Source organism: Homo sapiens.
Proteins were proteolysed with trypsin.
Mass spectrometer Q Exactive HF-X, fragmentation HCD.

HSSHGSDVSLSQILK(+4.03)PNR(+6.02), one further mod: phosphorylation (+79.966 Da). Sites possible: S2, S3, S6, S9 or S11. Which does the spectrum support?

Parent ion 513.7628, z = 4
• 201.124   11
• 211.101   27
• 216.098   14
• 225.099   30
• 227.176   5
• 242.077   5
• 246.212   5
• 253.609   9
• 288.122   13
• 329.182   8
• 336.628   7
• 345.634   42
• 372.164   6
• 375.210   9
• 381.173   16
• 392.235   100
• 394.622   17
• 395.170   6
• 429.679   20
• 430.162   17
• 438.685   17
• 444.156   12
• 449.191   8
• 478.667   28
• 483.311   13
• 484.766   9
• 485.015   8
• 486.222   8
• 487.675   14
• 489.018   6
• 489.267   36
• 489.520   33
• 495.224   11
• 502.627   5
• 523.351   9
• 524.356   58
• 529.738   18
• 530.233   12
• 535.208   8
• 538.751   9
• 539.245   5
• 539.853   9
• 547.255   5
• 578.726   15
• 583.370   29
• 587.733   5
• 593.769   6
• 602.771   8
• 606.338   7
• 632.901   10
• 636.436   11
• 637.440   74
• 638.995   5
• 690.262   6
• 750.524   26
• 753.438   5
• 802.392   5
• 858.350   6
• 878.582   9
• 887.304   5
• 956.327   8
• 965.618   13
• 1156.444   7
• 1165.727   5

The site is S6, that is, HSSHGS(+79.97)DVSLSQILK(+4.03)PNR(+6.02). Modification at S6 explains b5^2+ at 253.609 and b4 at 449.191; modification at S3 does not. The site that agrees with b7^2+ at 394.622, b8^2+ at 444.156 and y10^2+ at 583.370 is S6 and not S9. b2 at 225.099, b5^2+ at 253.609 and b4 at 449.191 can be explained by S6 but not by S2.

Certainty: very likely
What each peak is: y3 (392.235) | y5 (637.440) | y4 (524.356) | b7-H3PO4^2+ (345.634) | parent-H3PO4^4+ (489.267) | parent-H3PO4^4+ isotope (489.520) | b2 (225.099) | y10^2+ (583.370) | b9-H2O^2+ (478.667) | y6 (750.524) | b9-H3PO4^2+ (438.685) | b7^2+ (394.622) | b11-H2O^2+ (578.726) | b9^2+ (487.675) | internal SQ (216.098) | y8 (965.618) | y8^2+ (483.311) | b6-H3PO4^2+ (288.122) | b8^2+ (444.156) | internal SL (201.124) | b10-H3PO4^2+ (495.224) | y11^2+ (632.901) | b5^2+ (253.609) | y7 (878.582) | y9^2+ (539.853) | y3-NH3 (375.210) | b12-H3PO4^2+ (602.771) | b10-H2O^2+ (535.208) | b9-H2O (956.327) | b4 (449.191) | internal LSQ (329.182) | b11-H2O (1156.444) | b7-H3PO4 (690.262) | b8-H3PO4^2+ (395.170) | internal LK(+4.03) (246.212) | y14-H3PO4^2+ (753.438) | y17^3+ (638.995) | internal IL (227.176) | b11^2+ (587.733) | b8 (887.304) | y10 (1165.727)